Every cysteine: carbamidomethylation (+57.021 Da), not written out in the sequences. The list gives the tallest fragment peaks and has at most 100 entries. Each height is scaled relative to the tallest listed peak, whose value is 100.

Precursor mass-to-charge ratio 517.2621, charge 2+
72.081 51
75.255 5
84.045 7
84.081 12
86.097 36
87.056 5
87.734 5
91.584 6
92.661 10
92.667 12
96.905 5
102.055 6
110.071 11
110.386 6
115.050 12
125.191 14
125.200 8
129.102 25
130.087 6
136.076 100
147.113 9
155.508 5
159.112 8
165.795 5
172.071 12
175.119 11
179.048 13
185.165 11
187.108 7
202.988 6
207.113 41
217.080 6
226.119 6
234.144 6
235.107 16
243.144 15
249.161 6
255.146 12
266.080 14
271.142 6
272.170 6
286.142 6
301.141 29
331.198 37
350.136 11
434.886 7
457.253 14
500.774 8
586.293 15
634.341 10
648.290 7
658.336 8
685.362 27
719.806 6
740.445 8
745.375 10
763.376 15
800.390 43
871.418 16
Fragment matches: 147.11 -> y1+, 234.14 -> y2+, 331.20 -> y3+, 634.34 -> y6+, 763.38 -> y7+, 115.05 -> b1+, 172.07 -> b2+, 271.14 -> b3+, 800.39 -> b8+, 129.10 -> y1-H2O+, 130.09 -> y1-NH3+, 745.38 -> y7-H2O+, 87.06 -> a1+, 243.14 -> a3+, 286.14 -> internal GVE, 72.08 -> V immonium, 84.05 -> E-H2O immonium, 84.08 -> K-NH3 immonium, 102.06 -> E immonium
Putative peptide: [Carbamyl]-AGVETTTPSK
Conf.: 85%
Runners-up: none
Chemical formula: C42H72N12O18; Calculated mass: 1032.5088 Da; Intensity explained: 35%; Cleavages seen: 7 of 9; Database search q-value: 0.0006; Residues whose order the peaks leave open: none

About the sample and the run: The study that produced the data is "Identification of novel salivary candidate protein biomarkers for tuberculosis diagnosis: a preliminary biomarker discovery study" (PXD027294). Sample from Homo sapiens. Sample conditions: material: saliva. Digestion protease: trypsin. The instrument in this experiment was Q Exactive; ions were fragmented by HCD.